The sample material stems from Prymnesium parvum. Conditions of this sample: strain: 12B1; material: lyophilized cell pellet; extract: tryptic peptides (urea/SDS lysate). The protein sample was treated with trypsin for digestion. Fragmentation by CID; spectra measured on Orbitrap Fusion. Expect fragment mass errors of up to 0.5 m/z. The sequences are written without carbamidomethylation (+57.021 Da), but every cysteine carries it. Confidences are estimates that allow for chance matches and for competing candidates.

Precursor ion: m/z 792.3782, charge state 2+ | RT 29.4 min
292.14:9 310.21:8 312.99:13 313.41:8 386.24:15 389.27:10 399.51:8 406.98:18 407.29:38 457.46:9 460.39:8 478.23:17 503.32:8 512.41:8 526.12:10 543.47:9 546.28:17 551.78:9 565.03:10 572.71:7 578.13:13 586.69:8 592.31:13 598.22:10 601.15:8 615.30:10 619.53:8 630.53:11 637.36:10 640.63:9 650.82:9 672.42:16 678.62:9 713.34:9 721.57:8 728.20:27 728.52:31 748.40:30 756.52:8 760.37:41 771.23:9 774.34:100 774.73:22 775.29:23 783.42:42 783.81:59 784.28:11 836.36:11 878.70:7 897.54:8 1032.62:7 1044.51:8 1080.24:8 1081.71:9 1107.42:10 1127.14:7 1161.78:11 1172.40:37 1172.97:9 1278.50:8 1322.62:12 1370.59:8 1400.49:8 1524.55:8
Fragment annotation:
783.81 parent-H2O^2+
1172.40 y11
312.99 b3
1081.71 b11
586.69 y11^2+
503.32 y4
512.41 a6
1044.51 y9
Sequence: LQAVGAAM[Oxidation]DHAAQER
Est. probability: 85%
Precursor mass error: -6.5 ppm | Bond coverage: 4 of 14 | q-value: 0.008 | Species: Prymnesium parvum | Precursor neutral mass: 1582.742 Da | Order not fixed by the main ion series: L1-A3, G5-A6, A7-A11, A12-R15